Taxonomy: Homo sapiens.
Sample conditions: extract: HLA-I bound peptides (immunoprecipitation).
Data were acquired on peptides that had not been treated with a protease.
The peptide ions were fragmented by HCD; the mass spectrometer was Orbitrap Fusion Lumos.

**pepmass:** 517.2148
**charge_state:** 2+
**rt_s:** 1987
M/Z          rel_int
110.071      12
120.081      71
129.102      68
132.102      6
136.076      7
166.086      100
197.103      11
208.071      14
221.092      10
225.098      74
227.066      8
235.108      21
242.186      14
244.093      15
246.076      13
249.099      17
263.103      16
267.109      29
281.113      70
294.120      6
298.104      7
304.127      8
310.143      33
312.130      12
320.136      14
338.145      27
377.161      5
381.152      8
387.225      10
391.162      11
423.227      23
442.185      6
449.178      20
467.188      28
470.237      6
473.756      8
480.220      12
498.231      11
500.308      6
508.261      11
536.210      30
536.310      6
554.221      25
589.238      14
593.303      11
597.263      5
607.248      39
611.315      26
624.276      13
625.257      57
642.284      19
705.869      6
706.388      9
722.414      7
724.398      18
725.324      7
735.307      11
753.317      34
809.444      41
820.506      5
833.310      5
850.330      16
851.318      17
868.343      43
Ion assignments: y1 (166.086) | y2 (281.113) | b2 (267.109) | b3 (338.145) | b4 (467.188) | b5 (554.221) | b6 (625.257) | b7 (753.317) | b7²⁺ (377.161) | b8 (868.343) | y2-H2O (263.103) | y3-H2O (391.162) | b2-H2O (249.099) | b3-H2O (320.136) | b4-H2O (449.178) | b5-H2O (536.210) | b6-H2O (607.248) | b6-H2O²⁺ (304.127) | b7-H2O (735.307) | b8-H2O (850.330) | b8-NH3 (851.318) | a6 (597.263) | a7 (725.324) | int(QD) (244.093) | imm H (110.071) | imm F (120.081)
Assignment: EHAESAQDF
ID confidence: 99%
Modifications: none; Molecular formula: C43H60N12O18; Precursor error: +0.2 ppm; Intensity explained: 55%; Cleavages seen: 7 of 8; From protein: Vacuole membrane protein 1 (VMP1, Q96GC9); Taxon: Homo sapiens; Residues the ladder does not order: E1-H2